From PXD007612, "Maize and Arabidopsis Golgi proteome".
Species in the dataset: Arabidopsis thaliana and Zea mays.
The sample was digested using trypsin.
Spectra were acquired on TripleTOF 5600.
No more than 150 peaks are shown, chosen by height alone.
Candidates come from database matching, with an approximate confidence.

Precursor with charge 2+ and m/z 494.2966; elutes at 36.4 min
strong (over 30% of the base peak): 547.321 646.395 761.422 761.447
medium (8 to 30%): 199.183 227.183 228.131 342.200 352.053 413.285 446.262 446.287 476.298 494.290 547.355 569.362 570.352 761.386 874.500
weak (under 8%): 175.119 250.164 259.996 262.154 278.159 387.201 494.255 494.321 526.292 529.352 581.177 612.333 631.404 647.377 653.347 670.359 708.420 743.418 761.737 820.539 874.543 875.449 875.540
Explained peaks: 175.119 [y_1 +R]; 262.154 [y_2 +S]; 446.262 [y_4 +AL]; 547.321 [y_5 +T]; 646.395 [y_6 +V]; 761.422 [y_7 +D]; 874.500 [y_8 +L]; 227.183 [b_2 +LL]; 342.200 [b_3 +D]; 743.418 [y_7-18]; 708.420 [b_7-18]; 199.183 [a_2]; 494.290 [p^2+]
Candidate peptides:
1. LLDVTALSR, 99%
Modified residues: none
Chemical formula: C43H78N12O14
Calculated monoisotopic mass: 986.5760 Da
Precursor error: +2.6 ppm
Share of listed intensity explained: 54%
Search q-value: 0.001
Order not shown by the fragments: A6-L7